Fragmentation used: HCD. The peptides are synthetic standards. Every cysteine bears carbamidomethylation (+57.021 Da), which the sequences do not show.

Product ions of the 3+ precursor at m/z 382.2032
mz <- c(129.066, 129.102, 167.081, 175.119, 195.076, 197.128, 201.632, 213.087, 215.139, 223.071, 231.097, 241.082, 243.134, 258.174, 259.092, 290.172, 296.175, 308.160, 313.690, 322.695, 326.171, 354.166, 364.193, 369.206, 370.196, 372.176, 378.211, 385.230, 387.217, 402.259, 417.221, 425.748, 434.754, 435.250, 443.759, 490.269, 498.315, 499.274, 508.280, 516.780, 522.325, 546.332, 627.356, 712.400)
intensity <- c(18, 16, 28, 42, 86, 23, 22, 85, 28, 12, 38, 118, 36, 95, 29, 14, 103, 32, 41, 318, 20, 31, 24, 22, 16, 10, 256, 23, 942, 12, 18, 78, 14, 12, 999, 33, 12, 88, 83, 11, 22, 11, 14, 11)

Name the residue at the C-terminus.
Arginine, i.e. R.

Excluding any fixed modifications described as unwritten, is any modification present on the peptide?
None to report.

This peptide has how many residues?
9 residues long.

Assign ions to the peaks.
ion	m/z
y1	175.119
y3(2+)	201.632
int. EL-CO	215.139
a2	231.097
b2-H2O	241.082
int. EL	243.134
y4(2+)	258.174
b2	259.092
y7(3+)	296.175
y5-H2O(2+)	313.690
y5(2+)	322.695
b3-H2O	354.166
b3	372.176
y6-H2O(2+)	378.211
y3-NH3	385.230
y6(2+)	387.217
y3	402.259
y7-H2O(2+)	434.754
y7-NH3(2+)	435.250
y7(2+)	443.759
y4-NH3	498.315
y8-H2O(2+)	499.274
y8(2+)	508.280
y5-NH3	627.356

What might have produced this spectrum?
{"EELEEIARR": "very high, 99%"}